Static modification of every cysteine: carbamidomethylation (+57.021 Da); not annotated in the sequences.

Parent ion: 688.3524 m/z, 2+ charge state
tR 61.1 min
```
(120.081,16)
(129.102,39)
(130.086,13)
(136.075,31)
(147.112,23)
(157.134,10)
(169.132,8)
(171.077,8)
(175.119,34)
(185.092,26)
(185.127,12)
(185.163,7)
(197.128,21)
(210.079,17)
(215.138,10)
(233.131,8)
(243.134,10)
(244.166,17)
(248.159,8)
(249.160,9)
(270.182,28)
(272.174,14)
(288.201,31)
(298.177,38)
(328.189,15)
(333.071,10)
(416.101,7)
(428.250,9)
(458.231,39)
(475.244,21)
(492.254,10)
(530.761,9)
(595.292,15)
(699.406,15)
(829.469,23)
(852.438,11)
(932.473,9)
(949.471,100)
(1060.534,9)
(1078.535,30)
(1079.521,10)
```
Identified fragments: y1+ 175.119; y4+ 458.231; y5+ 595.292; y8+ 852.438; y9+ 949.471; y9++ 475.244; y10+ 1078.535; b2+ 185.092; b3+ 298.177; y9-NH3+ 932.473; y10-H2O+ 1060.534; y10-H2O++ 530.761; a3+ 270.182; int. AI-CO 157.134; int. AI 185.127; int. IE-CO 215.138; int. IE 243.134; int. PSGLH 492.254
Rank 1: [+42.0106]-AAIEPSGLHPGER - 0.99
Mods: acetylation on the N-terminus
Monoisotopic mass: 1374.6892 Da
Precursor mass error: +0.8 ppm
Matched intensity: 54%
Bonds covered: 7 of 12
Protein: Hexokinase-3 (Hk3, P27926)
Organism: Rattus norvegicus

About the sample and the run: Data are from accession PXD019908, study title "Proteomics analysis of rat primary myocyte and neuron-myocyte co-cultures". This one is from Rattus norvegicus. Protease for the digest: trypsin. Data were collected on Q Exactive.